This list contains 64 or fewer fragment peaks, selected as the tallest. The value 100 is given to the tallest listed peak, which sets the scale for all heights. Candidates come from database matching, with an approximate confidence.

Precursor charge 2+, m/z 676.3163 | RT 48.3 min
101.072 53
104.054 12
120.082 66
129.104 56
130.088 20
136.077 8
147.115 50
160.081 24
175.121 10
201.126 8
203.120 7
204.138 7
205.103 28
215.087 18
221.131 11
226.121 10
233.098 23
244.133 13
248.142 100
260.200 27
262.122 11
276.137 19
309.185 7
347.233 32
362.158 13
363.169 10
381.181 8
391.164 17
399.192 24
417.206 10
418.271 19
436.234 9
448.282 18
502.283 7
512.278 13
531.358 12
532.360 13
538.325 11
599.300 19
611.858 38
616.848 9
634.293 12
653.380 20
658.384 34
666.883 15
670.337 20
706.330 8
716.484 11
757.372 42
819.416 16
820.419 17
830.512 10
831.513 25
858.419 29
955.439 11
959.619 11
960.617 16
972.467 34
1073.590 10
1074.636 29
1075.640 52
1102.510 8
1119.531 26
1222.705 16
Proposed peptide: MTFNTSAYFNR
Posterior probability: 0.99
Modified residues: none; Matched intensity: 29%; Cleavages seen: 8 of 10; Precursor neutral mass: 1350.618 Da
Marked peaks: 104.05 is imm. M; 120.08 is imm. F; 136.08 is imm. Y; 175.12 is y1; 205.10 is a2; 215.09 is b2-H2O; 233.10 is b2; 362.16 is b3-H2O; 363.17 is internal-TFN; 436.23 is y3; 599.30 is y4; 670.34 is y5; 757.37 is y6; 858.42 is y7; 955.44 is y8-NH3; 972.47 is y8; 1102.51 is y9-NH3; 1119.53 is y9

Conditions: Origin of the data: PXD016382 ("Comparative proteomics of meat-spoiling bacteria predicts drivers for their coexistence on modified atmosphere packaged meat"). The protein sample was treated with trypsin for digestion. The fragmentation method was HCD, and the measurements were made on Q Exactive HF-X.